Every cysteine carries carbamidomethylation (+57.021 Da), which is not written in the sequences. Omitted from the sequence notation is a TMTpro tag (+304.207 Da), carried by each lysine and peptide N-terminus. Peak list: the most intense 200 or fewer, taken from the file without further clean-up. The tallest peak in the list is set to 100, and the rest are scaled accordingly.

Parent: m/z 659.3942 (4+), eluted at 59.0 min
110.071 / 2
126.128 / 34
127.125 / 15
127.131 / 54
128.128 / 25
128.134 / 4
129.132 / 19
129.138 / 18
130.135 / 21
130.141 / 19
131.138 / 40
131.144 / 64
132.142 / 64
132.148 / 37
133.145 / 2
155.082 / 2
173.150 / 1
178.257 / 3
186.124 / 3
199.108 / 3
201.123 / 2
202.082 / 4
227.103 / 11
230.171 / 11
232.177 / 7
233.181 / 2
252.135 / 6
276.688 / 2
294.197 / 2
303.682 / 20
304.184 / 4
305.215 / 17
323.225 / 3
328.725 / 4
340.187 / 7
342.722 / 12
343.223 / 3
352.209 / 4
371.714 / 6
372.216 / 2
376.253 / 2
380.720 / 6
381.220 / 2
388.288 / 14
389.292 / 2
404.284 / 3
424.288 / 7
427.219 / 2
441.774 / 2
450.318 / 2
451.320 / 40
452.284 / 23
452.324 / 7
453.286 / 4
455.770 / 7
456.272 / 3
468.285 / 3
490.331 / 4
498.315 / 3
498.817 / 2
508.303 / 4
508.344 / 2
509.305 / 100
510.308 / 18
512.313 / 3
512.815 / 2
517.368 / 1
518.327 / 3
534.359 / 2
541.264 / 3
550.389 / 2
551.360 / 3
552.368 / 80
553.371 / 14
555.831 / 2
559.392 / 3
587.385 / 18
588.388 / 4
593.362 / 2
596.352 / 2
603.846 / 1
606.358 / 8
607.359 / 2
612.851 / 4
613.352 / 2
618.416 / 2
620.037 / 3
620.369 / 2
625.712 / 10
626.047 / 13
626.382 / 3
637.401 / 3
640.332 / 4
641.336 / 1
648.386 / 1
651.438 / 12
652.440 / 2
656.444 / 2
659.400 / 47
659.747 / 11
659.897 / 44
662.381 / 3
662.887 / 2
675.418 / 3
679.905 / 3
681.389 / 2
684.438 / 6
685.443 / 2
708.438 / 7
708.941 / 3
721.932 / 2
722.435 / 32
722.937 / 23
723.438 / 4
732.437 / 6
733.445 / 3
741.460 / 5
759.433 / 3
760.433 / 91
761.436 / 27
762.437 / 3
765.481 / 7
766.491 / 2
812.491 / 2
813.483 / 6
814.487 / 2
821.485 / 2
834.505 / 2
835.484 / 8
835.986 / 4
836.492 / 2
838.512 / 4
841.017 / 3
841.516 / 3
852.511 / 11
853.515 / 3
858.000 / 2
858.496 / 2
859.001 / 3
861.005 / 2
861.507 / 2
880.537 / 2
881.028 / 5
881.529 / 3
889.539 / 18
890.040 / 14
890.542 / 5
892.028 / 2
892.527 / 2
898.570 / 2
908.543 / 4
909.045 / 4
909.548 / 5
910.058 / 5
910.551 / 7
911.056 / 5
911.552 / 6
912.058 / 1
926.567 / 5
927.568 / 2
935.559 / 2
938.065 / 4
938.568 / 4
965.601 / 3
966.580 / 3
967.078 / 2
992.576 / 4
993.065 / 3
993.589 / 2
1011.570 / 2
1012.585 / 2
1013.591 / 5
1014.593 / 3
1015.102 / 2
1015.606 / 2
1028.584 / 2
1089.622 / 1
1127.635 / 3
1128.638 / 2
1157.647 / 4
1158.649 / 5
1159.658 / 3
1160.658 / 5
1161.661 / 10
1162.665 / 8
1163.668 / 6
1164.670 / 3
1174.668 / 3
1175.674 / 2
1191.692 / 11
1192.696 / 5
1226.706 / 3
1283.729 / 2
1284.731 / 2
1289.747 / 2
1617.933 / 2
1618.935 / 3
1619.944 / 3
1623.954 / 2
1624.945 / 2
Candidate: FGPPGPPGKPEISNVTK (0.99)
Mods: only the fixed ones
Calculated mass: 2633.5363 Da
Matched intensity: 72%
Bonds covered: 15 of 16
Source protein: Titin (Ttn, A2ASS6)
Species: Mus musculus
Stretches of unproven order: P10-E11
Fragment matches:
126.128 → reporter
127.125 → reporter
127.131 → reporter
128.128 → reporter
128.134 → reporter
129.132 → reporter
129.138 → reporter
130.135 → reporter
130.141 → reporter
131.138 → reporter
131.144 → reporter
132.142 → reporter
132.148 → reporter
133.145 → reporter
155.082 → internal GP
199.108 → internal PE-CO
201.123 → internal IS
202.082 → internal SN
227.103 → internal PE
252.135 → internal GPP
276.688 → y2²⁺
305.215 → whole tag
340.187 → internal PEI
424.288 → a1
427.219 → internal PEIS
451.320 → y1
452.284 → b1
452.324 → y1 isotope
453.286 → b1 isotope
490.331 → internal GK
509.305 → b2
510.308 → b2 isotope
534.359 → y2-H2O
541.264 → internal PEISN
552.368 → y2
553.371 → y2 isotope
587.385 → internal PGK
588.388 → internal PGK isotope
593.362 → y11³⁺
596.352 → y8²⁺
606.358 → b3
607.359 → b3 isotope
625.712 → y12³⁺
626.047 → y12³⁺ isotope
626.382 → y12³⁺ 2nd isotope
640.332 → internal PEISNV
641.336 → internal PEISNV isotope
651.438 → y3
652.440 → y3 isotope
684.438 → internal PPGK
685.443 → internal PPGK isotope
722.435 → b9²⁺
722.937 → b9²⁺ isotope
723.438 → b9²⁺ 2nd isotope
732.437 → a5
733.445 → a5 isotope
760.433 → b5
761.436 → b5 isotope
762.437 → b5 2nd isotope
765.481 → y4
766.491 → y4 isotope
813.483 → internal PGKPE
814.487 → internal PGKPE isotope
834.505 → y5-H2O
835.484 → b11²⁺
835.986 → b11²⁺ isotope
836.492 → b11²⁺ 2nd isotope
838.512 → internal PGPPGK
841.017 → y10²⁺
841.516 → y10²⁺ isotope
852.511 → y5
853.515 → y5 isotope
880.537 → y11-H2O²⁺
881.028 → y11-NH3²⁺
881.529 → y11-NH3²⁺ isotope
889.539 → y11²⁺
890.040 → y11²⁺ isotope
890.542 → y11²⁺ 2nd isotope
892.028 → b12²⁺
892.527 → b12²⁺ isotope
926.567 → internal PGKPEI
927.568 → internal PGKPEI isotope
938.065 → y12²⁺
938.568 → y12²⁺ isotope
965.601 → y6
966.580 → y13²⁺
967.078 → y13²⁺ isotope
1011.570 → b8
1174.668 → y8-NH3
1175.674 → y8-NH3 isotope
1191.692 → y8
1192.696 → y8 isotope

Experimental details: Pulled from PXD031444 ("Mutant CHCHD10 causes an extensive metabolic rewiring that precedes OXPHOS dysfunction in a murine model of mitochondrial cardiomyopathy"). The biological material was derived from Mus musculus. Sample details: material: heart. The sample was digested using trypsin. The measurements used Orbitrap Fusion Lumos as the mass spectrometer and HCD for fragmentation.